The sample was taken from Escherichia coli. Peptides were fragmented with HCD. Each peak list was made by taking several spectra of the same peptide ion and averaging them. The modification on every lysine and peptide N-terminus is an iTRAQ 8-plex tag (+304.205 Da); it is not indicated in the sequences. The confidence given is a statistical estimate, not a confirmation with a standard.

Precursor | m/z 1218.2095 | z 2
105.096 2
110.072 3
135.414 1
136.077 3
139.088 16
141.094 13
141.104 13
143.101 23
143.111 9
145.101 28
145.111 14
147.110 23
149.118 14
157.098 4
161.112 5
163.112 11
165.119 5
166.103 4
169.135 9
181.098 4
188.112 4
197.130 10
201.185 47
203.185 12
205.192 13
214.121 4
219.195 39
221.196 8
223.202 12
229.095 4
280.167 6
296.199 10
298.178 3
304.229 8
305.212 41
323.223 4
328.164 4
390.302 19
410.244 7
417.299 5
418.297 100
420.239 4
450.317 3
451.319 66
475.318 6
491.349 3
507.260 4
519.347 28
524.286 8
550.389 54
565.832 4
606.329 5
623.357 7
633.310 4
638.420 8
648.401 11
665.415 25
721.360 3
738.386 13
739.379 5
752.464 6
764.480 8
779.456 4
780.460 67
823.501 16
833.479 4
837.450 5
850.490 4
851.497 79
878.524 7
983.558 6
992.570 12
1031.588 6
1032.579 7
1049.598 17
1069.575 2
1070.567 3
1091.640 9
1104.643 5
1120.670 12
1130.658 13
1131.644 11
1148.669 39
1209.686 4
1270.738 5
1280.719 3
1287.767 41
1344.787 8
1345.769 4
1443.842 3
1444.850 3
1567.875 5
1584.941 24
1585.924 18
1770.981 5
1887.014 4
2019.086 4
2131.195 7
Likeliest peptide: ITFNAPTVPVVNNVDVK (prob. 0.99)
Modified residues: only the fixed ones
Monoisotopic mass: 2434.4045 Da
Cleavages seen: 13 of 16
Ions assigned:
169.135 → int VP-CO
197.130 → int VP
214.121 → int VN
229.095 → int NN
280.167 → int PTV-H2O
296.199 → int VPV
298.178 → int PTV
305.212 → tag ion
328.164 → int VNN
390.302 → a1
410.244 → int PVVN
418.297 → b1
451.319 → y1
491.349 → a2
519.347 → b2
524.286 → int PVVNN
550.389 → y2
623.357 → int PVVNNV
638.420 → a3
648.401 → b3-H2O
665.415 → y3
752.464 → a4
764.480 → y4
780.460 → b4
823.501 → a5
833.479 → b5-H2O
851.497 → b5
878.524 → y5
992.570 → y6
1031.588 → b7-H2O
1032.579 → b7-NH3
1049.598 → b7
1091.640 → y7
1120.670 → a8
1130.658 → b8-H2O
1131.644 → b8-NH3
1148.669 → b8
1270.738 → y9-NH3
1287.767 → y9
1344.787 → b10
1345.769 → b10 iso1
1443.842 → b11
1444.850 → b11 iso1
1584.941 → y12
1585.924 → y12 iso1